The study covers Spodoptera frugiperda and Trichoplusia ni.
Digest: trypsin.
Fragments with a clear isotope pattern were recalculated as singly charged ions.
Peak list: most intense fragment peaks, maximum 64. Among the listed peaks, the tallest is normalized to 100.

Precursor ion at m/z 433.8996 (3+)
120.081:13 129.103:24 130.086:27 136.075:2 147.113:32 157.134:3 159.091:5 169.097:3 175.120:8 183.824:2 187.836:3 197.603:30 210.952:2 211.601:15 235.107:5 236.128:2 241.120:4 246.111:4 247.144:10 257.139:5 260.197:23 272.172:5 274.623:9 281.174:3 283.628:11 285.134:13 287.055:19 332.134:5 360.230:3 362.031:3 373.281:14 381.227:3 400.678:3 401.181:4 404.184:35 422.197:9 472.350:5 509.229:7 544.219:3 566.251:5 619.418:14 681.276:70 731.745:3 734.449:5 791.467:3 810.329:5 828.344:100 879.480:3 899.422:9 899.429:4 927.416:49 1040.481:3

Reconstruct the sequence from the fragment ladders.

Precursor m/z 433.8996 at 3+ works out to 1298.677 Da neutral mass.

y ions, from the C-terminus, starting at water plus a proton (19.018):
y1 147.113: +128.095 = K
y2 260.197: +113.084 = L/I
y3 373.281: +113.084 = L/I
y4 472.350: +99.069 = V
y5 619.418: +147.068 = F
y6 734.449: +115.031 = a gap consistent with D
y7 791.467: +57.018 = G
What remains between the final y ion and the whole peptide (MH+)? 508.22 = residues not identified by this step

For the b series, read from the N-terminus and start from a proton (1.007):
b2 285.134: +284.127 = a gap, perhaps F + H
b3 422.197: +137.063 = H
b4 509.229: +87.032 = S
b5 566.251: +57.022 = G
b6 681.276: +115.025 = a gap consistent with D
b7 828.344: +147.068 = F
b8 927.416: +99.072 = V
(MH+ - H2O) less the final b ion: 354.26 = residues not identified by this step

From these steps alone: [284.127 Da]HSG[115.025 Da]FVLLK. L = Leu or Ile.

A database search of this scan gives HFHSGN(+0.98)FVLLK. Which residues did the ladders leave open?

HF accounts for the 284.127 gap (calc. 284.127).
N(+0.98) accounts for the 115.025 gap (calc. 115.027).
Peptide mass: 1298.677 Da (calculated).

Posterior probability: 99%
Annotation:
- 828.344: b7
- 681.276: b6
- 927.416: b8
- 404.184: b3-H2O
- 147.113: y1
- 130.086: y1-NH3
- 129.103: y1-H2O
- 260.197: y2
- 211.601: b3 2+
- 373.281: y3
- 619.418: y5
- 285.134: b2
- 120.081: imm F
- 283.628: b5 2+
- 247.144: internal FV
- 422.197: b3
- 274.623: b5-H2O 2+
- 899.422: a8
- 509.229: b4
- 734.449: y6
- 566.251: b5
- 257.139: a2
- 332.134: b6-H2O 2+
- 472.350: y4
- 810.329: b7-H2O
- 246.111: b4-H2O 2+
- 360.230: internal FVL
- 791.467: y7